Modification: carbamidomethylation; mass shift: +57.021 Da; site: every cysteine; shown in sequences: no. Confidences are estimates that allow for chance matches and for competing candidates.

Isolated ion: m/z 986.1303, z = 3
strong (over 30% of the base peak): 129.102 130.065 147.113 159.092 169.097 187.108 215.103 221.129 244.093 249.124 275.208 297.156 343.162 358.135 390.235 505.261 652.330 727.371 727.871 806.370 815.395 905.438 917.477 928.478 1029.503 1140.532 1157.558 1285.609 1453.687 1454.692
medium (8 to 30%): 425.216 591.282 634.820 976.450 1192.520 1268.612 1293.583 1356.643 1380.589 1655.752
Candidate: VDQNDNTSLQWSNPAQQTLYFDDKK picked at isotope +1
Match probability: 0.80
Neutral mass: 2955.369 Da (M+1 peak)
Fragment matches: 147.11 y1, 275.21 y2, 390.24 y3, 505.26 y4, 652.33 y5, 815.40 y6, 928.48 y7, 727.37 y12^2, 215.10 b2, 343.16 b3, 129.10 y1-H2O, 1268.61 y10-NH3, 187.11 a2, 169.10 internal PA, 244.09 internal DQ, 297.16 internal PAQ, 358.14 internal DQN, 425.22 internal PAQQ, 159.09 immonium W, 727.87 y12^2 13C

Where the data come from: Species sampled: Homo sapiens. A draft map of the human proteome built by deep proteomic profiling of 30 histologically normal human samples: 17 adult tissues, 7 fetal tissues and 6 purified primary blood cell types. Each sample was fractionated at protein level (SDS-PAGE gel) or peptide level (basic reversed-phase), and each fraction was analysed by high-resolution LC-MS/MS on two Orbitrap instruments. Sample details: clinical group: histologically normal; time: adult; material: retina; extract: SDS-PAGE gel protein fractionation; method: gel fractionation, LTQ Orbitrap Elite; fraction: 12. Digest: trypsin. The technique used to fragment the peptides was HCD.